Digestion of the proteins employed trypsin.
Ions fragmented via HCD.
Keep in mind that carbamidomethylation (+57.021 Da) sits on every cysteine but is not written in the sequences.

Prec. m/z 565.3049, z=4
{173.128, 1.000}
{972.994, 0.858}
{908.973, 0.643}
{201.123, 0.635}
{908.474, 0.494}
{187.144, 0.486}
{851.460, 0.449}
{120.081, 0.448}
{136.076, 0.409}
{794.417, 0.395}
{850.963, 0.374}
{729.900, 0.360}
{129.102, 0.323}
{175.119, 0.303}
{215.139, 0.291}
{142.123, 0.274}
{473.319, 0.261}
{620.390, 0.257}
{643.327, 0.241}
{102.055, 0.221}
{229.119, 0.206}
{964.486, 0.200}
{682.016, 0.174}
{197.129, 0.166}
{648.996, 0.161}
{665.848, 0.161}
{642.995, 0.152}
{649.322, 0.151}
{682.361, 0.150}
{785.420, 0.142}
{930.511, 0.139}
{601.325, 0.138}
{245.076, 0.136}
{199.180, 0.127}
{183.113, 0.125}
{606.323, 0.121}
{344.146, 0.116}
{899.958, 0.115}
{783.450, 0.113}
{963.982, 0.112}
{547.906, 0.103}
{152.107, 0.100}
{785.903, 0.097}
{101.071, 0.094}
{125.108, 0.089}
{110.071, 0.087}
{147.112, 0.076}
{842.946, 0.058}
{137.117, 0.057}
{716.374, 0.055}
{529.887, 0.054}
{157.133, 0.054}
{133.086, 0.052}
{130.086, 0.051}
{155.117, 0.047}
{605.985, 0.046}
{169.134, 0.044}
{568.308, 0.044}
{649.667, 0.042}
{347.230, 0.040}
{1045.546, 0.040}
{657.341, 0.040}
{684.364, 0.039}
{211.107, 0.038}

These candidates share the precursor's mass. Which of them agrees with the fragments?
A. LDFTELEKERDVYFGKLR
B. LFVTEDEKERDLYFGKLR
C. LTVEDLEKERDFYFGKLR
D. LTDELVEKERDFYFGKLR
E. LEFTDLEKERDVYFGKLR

LTVEDLEKERDFYFGKLR (C). Per candidate, the matched b and y ions number 5 for A, 4 for B, 17 for C, 12 for D and 4 for E.

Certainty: very strong, 99%
Peaks accounted for:
immonium E: 102.06
immonium F: 120.08
immonium Y: 136.08
int. TV-28: 173.13
y1: 175.12
int. TV-18: 183.11
a2: 187.14
b2-18: 197.13
int. TV: 201.12
int. VE-18: 211.11
b2: 215.14
int. VE: 229.12
int. ED: 245.08
int. VED: 344.15
y4: 473.32
y9(2+): 601.33
y14(3+): 605.99
y5: 620.39
y15(3+): 649.00
y10-17(2+): 657.34
y10(2+): 665.85
y16(3+): 682.02
y11(2+): 729.90
y6: 783.45
y12-18(2+): 785.42
y12-17(2+): 785.90
y12(2+): 794.42
y13(2+): 850.96
y13(2+) 13C: 851.46
y14-17(2+): 899.96
y14(2+): 908.47
y14(2+) 13C: 908.97
y7: 930.51
y15-18(2+): 963.98
y15-17(2+): 964.49
y15(2+): 972.99
y8: 1045.55